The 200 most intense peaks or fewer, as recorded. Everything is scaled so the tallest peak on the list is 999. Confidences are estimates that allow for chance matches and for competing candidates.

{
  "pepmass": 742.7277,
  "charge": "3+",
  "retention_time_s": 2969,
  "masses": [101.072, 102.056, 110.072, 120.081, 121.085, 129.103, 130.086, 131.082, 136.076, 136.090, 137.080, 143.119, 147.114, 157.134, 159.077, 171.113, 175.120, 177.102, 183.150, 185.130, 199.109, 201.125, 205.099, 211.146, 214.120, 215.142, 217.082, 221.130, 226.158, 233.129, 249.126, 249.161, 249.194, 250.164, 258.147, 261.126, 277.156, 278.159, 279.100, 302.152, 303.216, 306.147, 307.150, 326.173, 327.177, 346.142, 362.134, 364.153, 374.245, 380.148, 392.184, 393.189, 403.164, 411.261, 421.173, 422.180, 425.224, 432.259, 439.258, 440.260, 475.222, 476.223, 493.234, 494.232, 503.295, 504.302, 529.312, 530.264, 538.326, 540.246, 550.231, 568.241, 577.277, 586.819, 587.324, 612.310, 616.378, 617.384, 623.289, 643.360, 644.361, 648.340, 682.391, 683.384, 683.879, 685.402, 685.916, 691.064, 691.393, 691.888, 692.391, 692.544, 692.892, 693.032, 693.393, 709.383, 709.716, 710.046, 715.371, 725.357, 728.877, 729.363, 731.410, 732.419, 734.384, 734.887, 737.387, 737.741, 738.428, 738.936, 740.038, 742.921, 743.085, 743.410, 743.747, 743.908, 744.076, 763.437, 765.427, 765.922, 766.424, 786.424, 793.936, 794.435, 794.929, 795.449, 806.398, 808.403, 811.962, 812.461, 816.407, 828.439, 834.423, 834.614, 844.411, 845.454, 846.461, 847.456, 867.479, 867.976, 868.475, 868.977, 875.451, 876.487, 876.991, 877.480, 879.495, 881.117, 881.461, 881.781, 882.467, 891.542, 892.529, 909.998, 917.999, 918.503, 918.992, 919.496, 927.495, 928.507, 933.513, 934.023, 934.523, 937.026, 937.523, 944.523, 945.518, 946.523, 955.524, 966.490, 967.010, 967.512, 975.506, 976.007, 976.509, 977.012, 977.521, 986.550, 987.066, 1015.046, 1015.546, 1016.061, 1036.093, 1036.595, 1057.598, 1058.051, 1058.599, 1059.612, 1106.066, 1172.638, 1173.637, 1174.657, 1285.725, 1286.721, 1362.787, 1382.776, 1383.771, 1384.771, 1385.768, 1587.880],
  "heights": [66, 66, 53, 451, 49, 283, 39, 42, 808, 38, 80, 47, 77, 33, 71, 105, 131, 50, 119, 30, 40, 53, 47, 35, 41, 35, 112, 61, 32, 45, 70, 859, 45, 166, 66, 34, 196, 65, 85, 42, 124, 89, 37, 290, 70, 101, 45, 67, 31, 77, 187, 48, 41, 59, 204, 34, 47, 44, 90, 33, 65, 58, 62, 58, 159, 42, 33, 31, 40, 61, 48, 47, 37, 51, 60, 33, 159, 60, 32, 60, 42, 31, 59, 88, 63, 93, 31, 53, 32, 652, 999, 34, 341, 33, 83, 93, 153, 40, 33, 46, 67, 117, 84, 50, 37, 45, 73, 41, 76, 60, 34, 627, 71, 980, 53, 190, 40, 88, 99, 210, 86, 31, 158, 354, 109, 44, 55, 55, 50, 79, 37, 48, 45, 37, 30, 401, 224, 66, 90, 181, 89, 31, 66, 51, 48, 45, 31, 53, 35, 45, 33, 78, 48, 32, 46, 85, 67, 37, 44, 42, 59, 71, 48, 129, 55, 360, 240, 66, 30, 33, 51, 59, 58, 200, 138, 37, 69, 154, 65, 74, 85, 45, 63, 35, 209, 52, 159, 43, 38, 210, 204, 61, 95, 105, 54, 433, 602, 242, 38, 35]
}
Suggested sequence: LYDTFGFPLDIVNDIAEKR, near certain, 99%
Elemental formula: C103H156N24O31
Mass error: +11.0 ppm
Source protein: Alanine--tRNA ligase (alaS, P61700)
Protein positions: 396-414
Taxon: Nitratidesulfovibrio vulgaris
Stretches of unproven order: L1-Y2
Fragment annotation: 102.056 immonium E, 120.081 immonium F, 121.085 immonium F 13C, 136.076 immonium Y, 137.080 immonium Y 13C, 157.134 int(IA-CO), 175.120 y1, 177.102 int(FG-CO), 183.150 int(PL-CO), 185.130 int(IA), 205.099 int(FG), 211.146 int(PL), 214.120 int(VN), 217.082 int(DT), 221.130 int(TF-CO), 249.126 int(TF), 249.161 a2, 250.164 a2 13C, 258.147 int(EK), 277.156 b2, 278.159 b2 13C, 279.100 int(YD), 302.152 int(GFP), 303.216 y2, 306.147 int(TFG), 307.150 int(TFG) 13C, 326.173 int(PLD), 327.177 int(PLD) 13C, 346.142 int(DTF-H2O), 362.134 int(YDT-H2O), 364.153 int(DTF), 380.148 int(YDT), 392.184 b3, 393.189 b3 13C, 421.173 int(DTFG), 422.180 int(DTFG) 13C, 432.259 y3, 439.258 int(PLDI), 440.260 int(PLDI) 13C, 475.222 b4-H2O, 493.234 b4, 503.295 y4, 504.302 y4 13C, 529.312 y9++, 538.326 int(PLDIV), 586.819 y10++, 587.324 y10++ 13C, 616.378 y5, 617.384 y5 13C, 643.360 y11++, 683.384 y12-NH3++, 683.879 y12-NH3++ 13C, 691.888 y12++, 692.391 y12++ 13C, 692.892 y12++ 13C2, 693.393 y12++ 13C3, 731.410 y6, 732.419 y6 13C, 765.427 y13++, 793.936 y14++, 828.439 y7-NH3, 845.454 y7, 846.461 y7 13C, 847.456 y7 13C2, 867.479 y15++, 867.976 y15++ 13C, 868.475 y15++ 13C2, 868.977 y15++ 13C3, 917.999 y16++, 918.503 y16++ 13C, 927.495 y8-NH3, 944.523 y8, 945.518 y8 13C, 946.523 y8 13C2, 966.490 y17-H2O++, 967.010 y17-NH3++, 967.512 y17-NH3++ 13C, 975.506 y17++, 1057.598 y9, 1058.599 y9 13C, 1172.638 y10, 1173.637 y10 13C, 1285.725 y11, 1286.721 y11 13C, 1382.776 y12, 1383.771 y12 13C, 1384.771 y12 13C2, 1385.768 y12 13C3

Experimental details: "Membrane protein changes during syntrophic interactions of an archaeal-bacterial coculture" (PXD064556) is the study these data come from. The study covers Nitratidesulfovibrio vulgaris str. Hildenborough and Methanococcus maripaludis S2. Experimental condition: material: whole cells; medium: CCMA medium, anaerobic, 37 °C; time: stationary phase. Proteins were digested with trypsin. The peptide ions were fragmented by HCD; the mass spectrometer was Orbitrap Exploris 480.